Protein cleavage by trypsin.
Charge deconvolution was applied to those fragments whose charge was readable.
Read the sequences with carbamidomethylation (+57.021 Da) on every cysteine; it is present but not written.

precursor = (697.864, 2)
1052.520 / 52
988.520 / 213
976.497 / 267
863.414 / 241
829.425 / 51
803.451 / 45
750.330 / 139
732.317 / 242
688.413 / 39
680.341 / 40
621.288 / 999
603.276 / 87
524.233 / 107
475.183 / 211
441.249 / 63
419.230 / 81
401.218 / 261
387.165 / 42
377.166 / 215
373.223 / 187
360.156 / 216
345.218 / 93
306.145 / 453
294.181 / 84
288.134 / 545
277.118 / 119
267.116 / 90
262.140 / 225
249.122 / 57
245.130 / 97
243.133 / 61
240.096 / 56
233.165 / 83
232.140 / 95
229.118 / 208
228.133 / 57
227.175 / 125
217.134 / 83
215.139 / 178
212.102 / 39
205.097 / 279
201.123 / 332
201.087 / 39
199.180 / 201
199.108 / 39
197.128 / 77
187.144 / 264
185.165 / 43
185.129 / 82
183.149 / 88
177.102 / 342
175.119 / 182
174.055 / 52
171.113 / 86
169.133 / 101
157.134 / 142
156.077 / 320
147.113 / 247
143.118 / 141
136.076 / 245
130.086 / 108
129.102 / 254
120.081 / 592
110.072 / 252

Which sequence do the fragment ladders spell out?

The precursor appears at m/z 697.864 with charge 2+; its neutral mass is 1393.713 Da.

Starting from water plus a proton (19.018), the y series reads from the C-terminus:
y1 147.113: +128.095 = K
y2 262.140: +115.027 = D
y3 377.166: +115.026 = D
y4 524.233: +147.067 = F
y5 621.288: +97.055 = P
y6 750.330: +129.042 = E
y7 863.414: +113.084 = L/I
y8 976.497: +113.083 = L/I
From the last y ion up to MH+: 418.22 = a gap that this step does not resolve

Here is the b series, read from the N-terminus and starting from a proton (1.007):
b2 205.097: +204.090 = possibly F + G
b3 306.145: +101.048 = T
b4 419.230: +113.085 = L/I

Partial sequence: {204.090}TLLLEPFDDK. Any L could be I.

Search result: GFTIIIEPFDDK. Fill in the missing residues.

The gap of 204.090 is GF, calculated 204.090.
Peptide mass: 1393.713 Da (calculated).

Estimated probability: 99%
Fragment assignments:
120.081: immonium F
129.102: y(1)-H2O
130.086: y(1)-NH3
147.113: y(1)
177.102: a(2)
187.144: internal TI-CO
197.128: internal TI-H2O
199.180: internal II-CO
205.097: b(2)
215.139: internal TI
217.134: internal PF-CO
227.175: internal II
243.133: internal IE
245.130: internal PF
249.122: internal FT
262.140: y(2)
288.134: b(3)-H2O
306.145: b(3)
360.156: internal PFD
377.166: y(3)
401.218: b(4)-H2O
419.230: b(4)
475.183: internal PFDD
524.233: y(4)
603.276: y(5)-H2O
621.288: y(5)
732.317: y(6)-H2O
750.330: y(6)
863.414: y(7)
976.497: y(8)